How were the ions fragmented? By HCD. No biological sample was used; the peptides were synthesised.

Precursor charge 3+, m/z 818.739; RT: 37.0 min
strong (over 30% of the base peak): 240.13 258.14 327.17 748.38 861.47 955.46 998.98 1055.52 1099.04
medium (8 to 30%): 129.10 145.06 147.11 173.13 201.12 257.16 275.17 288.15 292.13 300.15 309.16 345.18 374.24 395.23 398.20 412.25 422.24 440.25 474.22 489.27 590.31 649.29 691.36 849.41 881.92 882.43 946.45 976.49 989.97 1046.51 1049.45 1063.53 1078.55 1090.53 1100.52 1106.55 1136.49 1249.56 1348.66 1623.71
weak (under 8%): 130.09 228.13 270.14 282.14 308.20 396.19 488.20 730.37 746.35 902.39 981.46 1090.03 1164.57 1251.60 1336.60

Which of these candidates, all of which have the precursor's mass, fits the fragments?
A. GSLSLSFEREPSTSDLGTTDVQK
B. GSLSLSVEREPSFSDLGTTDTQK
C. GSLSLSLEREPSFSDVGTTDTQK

A (GSLSLSFEREPSTSDLGTTDVQK). Matched b and y ions per candidate: 24 for A, 10 for B and 10 for C.

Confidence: 0.99
Ions assigned: [(129.10, "y1-18"), (130.09, "y1-17"), (145.06, "b2"), (147.11, "y1"), (173.13, "internal-SL-28"), (201.12, "internal-SL"), (228.13, "internal-VQ"), (240.13, "b3-18"), (257.16, "y2-18"), (258.14, "b3"), (270.14, "internal-SLS-18"), (275.17, "y2"), (288.15, "internal-SLS"), (327.17, "b4-18"), (345.18, "b4"), (374.24, "y3"), (440.25, "b5-18"), (488.20, "internal-PSTSD"), (489.27, "y4"), (590.31, "y5"), (691.36, "y6"), (730.37, "y7-18"), (748.38, "y7"), (861.47, "y8"), (881.92, "y16(2+)"), (882.43, "b17(2+)"), (946.45, "y17-18(2+)"), (955.46, "y17(2+)"), (976.49, "y9"), (989.97, "y18-18(2+)"), (998.98, "y18(2+)"), (1046.51, "y10-17"), (1055.52, "y19(2+)"), (1063.53, "y10"), (1078.55, "a10"), (1090.03, "y20-18(2+)"), (1090.53, "b21(2+)"), (1099.04, "y20(2+)"), (1106.55, "b10"), (1164.57, "y11"), (1251.60, "y12"), (1348.66, "y13")]